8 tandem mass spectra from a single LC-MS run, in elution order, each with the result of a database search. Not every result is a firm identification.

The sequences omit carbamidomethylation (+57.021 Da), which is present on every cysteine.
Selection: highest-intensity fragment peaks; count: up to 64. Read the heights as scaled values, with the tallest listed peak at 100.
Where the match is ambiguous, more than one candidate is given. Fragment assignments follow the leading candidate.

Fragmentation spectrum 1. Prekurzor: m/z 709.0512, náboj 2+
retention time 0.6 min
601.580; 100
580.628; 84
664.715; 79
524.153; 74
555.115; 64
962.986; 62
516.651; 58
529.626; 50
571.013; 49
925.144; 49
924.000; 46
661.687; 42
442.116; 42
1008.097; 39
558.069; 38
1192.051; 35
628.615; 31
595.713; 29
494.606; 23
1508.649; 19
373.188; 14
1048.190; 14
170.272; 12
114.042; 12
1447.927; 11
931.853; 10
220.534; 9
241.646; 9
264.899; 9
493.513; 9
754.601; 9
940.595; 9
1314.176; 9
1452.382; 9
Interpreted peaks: no ion series assigned
Proposed sequence: no peptide assigned

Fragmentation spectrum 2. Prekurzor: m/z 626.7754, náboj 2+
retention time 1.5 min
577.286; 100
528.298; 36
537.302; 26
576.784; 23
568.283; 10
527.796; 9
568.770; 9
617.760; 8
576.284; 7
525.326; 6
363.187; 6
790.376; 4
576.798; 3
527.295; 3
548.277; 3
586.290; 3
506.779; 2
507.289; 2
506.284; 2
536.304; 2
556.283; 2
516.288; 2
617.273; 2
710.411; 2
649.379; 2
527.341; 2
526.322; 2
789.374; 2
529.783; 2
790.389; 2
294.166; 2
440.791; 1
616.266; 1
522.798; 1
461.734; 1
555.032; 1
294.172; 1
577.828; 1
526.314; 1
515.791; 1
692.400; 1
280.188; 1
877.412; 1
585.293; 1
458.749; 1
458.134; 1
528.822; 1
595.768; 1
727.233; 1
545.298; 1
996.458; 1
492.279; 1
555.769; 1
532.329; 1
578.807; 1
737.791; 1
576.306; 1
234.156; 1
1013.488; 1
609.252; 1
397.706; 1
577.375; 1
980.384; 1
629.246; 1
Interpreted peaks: no ion series assigned
Proposed sequence: none found

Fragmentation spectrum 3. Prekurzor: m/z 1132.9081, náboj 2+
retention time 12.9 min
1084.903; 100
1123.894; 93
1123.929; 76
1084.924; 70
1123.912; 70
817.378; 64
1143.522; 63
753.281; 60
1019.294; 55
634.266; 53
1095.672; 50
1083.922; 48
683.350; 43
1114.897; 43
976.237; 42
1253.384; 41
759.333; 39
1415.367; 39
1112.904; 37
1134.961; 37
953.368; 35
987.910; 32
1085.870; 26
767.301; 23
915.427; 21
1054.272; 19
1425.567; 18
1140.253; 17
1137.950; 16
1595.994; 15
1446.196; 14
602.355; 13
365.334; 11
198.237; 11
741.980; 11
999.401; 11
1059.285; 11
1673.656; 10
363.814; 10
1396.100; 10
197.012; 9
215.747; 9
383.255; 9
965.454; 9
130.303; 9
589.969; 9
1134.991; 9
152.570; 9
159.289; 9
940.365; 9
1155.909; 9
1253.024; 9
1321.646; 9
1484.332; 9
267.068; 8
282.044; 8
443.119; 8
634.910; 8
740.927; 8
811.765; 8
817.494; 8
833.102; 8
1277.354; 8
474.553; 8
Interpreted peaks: no ion series assigned
Proposed sequence: unknown

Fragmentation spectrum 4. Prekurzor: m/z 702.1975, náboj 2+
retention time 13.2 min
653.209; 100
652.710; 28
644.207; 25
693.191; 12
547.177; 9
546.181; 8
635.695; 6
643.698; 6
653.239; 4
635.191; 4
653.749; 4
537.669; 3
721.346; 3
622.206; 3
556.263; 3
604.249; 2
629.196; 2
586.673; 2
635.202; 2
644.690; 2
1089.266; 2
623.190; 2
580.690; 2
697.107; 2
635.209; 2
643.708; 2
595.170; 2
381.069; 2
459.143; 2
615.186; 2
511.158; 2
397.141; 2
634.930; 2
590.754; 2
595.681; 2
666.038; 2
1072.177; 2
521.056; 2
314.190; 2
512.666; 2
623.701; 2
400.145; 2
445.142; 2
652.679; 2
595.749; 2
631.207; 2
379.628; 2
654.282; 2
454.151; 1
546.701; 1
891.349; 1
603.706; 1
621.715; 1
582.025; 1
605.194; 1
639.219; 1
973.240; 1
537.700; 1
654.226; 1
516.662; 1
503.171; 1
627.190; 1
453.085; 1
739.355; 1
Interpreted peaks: no ion series assigned
Proposed sequence: unidentified

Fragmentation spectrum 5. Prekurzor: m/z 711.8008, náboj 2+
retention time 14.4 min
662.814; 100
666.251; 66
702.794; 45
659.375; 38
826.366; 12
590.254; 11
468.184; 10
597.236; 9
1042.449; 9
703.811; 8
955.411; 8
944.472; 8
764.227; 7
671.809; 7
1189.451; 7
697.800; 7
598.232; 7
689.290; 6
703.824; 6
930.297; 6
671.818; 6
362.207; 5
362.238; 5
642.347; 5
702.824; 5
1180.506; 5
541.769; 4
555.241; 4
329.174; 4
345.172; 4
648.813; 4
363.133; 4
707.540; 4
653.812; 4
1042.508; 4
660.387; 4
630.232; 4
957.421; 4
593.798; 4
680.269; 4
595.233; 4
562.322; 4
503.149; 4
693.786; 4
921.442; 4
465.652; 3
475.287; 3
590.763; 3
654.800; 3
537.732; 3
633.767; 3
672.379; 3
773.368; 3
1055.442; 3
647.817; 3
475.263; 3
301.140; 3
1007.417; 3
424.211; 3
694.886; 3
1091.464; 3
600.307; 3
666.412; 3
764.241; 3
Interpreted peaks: no ion series assigned
Proposed sequence: no confident match

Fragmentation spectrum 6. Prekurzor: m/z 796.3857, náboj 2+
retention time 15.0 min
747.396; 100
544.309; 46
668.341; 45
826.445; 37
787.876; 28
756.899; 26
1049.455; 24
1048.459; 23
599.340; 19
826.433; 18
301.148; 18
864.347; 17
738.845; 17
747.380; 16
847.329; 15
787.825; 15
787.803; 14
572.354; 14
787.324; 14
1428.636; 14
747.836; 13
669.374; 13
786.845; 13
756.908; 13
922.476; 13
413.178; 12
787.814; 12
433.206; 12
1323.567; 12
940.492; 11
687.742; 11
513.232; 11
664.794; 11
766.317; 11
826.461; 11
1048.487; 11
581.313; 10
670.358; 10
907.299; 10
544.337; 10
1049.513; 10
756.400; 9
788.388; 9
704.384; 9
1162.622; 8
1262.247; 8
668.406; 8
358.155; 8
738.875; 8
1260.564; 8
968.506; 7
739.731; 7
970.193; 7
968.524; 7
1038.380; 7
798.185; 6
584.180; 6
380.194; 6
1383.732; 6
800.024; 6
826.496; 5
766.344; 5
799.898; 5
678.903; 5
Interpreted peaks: no ion series assigned
Proposed sequence: none found

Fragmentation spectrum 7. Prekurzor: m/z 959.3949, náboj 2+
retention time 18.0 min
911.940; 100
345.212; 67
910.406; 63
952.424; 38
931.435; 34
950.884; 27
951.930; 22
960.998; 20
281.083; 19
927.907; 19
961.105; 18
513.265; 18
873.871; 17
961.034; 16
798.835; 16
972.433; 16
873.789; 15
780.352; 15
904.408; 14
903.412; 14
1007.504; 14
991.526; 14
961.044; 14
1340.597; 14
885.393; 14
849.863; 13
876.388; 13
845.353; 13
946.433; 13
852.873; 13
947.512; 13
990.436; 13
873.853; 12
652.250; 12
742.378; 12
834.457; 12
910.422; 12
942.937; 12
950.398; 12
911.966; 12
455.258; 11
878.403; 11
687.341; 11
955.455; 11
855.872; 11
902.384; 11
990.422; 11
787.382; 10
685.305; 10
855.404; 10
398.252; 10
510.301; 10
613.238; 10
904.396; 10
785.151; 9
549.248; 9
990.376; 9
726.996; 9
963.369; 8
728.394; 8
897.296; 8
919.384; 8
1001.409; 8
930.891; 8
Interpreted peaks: no ion series assigned
Proposed sequence: no peptide assigned

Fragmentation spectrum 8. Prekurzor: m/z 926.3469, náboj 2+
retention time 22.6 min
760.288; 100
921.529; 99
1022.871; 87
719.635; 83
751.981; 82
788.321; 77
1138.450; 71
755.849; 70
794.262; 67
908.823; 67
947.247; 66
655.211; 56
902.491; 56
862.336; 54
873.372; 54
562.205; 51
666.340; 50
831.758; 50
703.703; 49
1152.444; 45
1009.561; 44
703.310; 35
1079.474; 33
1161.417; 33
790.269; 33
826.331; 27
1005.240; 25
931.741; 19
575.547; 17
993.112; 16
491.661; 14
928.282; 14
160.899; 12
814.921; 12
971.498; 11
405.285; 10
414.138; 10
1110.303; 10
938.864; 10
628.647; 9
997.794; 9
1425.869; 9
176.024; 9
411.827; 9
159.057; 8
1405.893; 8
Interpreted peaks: no ion series assigned
Proposed sequence: unknown

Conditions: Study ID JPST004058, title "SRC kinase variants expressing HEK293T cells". Taxon: Homo sapiens. The sample was digested using trypsin.